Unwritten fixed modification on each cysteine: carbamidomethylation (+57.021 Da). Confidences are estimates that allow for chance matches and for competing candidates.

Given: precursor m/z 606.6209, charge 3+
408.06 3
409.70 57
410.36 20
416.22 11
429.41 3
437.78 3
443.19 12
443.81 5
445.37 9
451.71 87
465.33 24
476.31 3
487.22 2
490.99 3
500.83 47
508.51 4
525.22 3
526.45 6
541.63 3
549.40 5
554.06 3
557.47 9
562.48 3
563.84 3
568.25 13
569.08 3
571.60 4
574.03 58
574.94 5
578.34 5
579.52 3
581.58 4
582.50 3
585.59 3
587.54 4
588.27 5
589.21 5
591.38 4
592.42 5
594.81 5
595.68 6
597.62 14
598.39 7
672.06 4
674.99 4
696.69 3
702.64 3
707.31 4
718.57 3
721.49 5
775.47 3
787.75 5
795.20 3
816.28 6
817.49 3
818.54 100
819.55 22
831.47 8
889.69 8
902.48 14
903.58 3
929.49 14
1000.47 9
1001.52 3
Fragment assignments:
  409.70 y8++
  416.22 b8-H3PO4++
  445.37 y9++
  451.71 b9-H3PO4++
  465.33 b8++
  476.31 b4+
  500.83 b9++
  574.03 p-H3PO4+++
  721.49 y7+
  816.28 b7+
  818.54 y8+
  819.55 y8+ isotope
  831.47 b8-H3PO4+
  889.69 y9+
  902.48 b9-H3PO4+
  903.58 b9-H3PO4+ isotope
  929.49 b8+
  1000.47 b9+
  1001.52 b9+ isotope
Putative IDs: {"S[Phospho]PPNPENIAPGYSGPLK": "probable"}
PTMs: phosphorylation on S1; Molecular formula: C78H121N20O28P; Theoretical neutral mass: 1816.8397 Da; Precursor error: +0.7 ppm; Explained intensity: 69%; Cleavages seen: 5 of 16; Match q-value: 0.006; Protein: Myozenin-2 (Myoz2, Q9JJW5); Position in protein: 116-132; Taxon: Mus musculus; Residues the ladder does not order: S1-N4, P5-N7, G11-K17

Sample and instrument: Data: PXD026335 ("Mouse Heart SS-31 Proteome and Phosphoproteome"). Sample source (organism): Mus musculus. The protease here was trypsin. Precursor fragmentation: CID. Fragment m/z values are accurate only to about 0.5.